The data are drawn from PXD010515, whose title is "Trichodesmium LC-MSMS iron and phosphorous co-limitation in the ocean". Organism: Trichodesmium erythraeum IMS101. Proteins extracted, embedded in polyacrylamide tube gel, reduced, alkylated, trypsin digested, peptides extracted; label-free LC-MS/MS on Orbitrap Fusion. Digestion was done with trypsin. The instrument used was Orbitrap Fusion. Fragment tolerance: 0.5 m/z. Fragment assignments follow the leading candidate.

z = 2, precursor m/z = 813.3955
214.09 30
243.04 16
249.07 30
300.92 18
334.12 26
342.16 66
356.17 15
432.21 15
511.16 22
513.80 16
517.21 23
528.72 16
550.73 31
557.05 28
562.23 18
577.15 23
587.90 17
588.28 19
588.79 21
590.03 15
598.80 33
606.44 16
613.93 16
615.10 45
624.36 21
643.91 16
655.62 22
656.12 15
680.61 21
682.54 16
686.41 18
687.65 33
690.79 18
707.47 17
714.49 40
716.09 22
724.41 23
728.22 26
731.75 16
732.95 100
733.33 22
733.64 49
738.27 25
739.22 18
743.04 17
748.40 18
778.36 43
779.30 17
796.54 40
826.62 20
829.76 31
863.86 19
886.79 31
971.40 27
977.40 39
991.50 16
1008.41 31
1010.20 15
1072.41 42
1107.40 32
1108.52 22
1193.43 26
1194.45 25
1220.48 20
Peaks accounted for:
- 342.16: b3
- 1072.41: y9
- 214.09: b2
- 971.40: y8
- 624.36: y5
Proposed peptide: VNQLVTEAM[+15.9949]QDAYK [strong, 90%]
Modifications: oxidation on M9; Elemental formula: C69H112N18O25S; Precursor error: -0.1 ppm; Backbone bonds with an ion: 5 of 13; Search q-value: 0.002; Order taken from the database: V1-N2, L4-V5, E7-M9, Q10-K14